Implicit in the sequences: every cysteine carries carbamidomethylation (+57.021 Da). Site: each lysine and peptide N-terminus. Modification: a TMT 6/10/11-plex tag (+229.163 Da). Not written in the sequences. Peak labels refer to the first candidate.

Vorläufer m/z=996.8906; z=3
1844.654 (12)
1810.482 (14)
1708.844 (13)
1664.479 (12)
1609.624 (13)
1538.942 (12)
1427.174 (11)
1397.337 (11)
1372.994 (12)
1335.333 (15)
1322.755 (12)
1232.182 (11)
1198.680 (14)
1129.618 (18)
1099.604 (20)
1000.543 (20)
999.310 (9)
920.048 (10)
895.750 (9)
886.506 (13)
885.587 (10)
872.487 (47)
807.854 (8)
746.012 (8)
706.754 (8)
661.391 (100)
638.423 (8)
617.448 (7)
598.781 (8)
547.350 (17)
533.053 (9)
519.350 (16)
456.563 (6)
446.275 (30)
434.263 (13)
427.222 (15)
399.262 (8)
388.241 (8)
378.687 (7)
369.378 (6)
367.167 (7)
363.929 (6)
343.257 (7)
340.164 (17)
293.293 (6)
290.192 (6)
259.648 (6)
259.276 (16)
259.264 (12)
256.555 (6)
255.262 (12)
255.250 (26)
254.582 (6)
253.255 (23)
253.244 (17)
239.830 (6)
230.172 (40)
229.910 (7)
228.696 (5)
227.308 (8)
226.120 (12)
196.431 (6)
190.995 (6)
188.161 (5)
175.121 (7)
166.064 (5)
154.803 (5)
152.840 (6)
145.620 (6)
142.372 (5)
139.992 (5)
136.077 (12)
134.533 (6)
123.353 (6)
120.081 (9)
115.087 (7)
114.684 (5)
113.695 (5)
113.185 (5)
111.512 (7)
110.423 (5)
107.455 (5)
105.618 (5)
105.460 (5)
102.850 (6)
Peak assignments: 175.121 = y(1), 446.275 = y(4), 872.487 = y(8), 1129.618 = y(11), 434.263 = b(2), 547.350 = b(3), 661.391 = b(4), 886.506 = b(6), 1000.543 = b(7), 1099.604 = b(8), 1198.680 = b(9), 519.350 = a(3), 340.164 = NPQ internal, 427.222 = PTID internal, 120.081 = F immonium, 136.077 = Y immonium, 230.172 = intact tag
Peptide call: FGINPQNVVLYGQSIGTVPTIDLASR, probability 90%
Modifications: only the fixed ones; Chemical formula: C132[13C]4H219N34[15N]O40; Calculated mass: 2987.6283 Da; Precursor error: +7.2 ppm; Share of listed intensity explained: 41%; Backbone bonds with an ion: 11 of 25; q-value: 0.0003; Observed mass: 2987.650 Da

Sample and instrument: Species of origin: Mytilus galloprovincialis. Sample details: material: oocytes; multiplexed conditions: seawater control, DMSO 1.5 M, ethylene glycol 1.5 M, each cryoprotectant with flash freezing or monitored slow freezing; fraction: 8. Cleaved with trypsin. The spectra were recorded on LTQ Orbitrap Elite.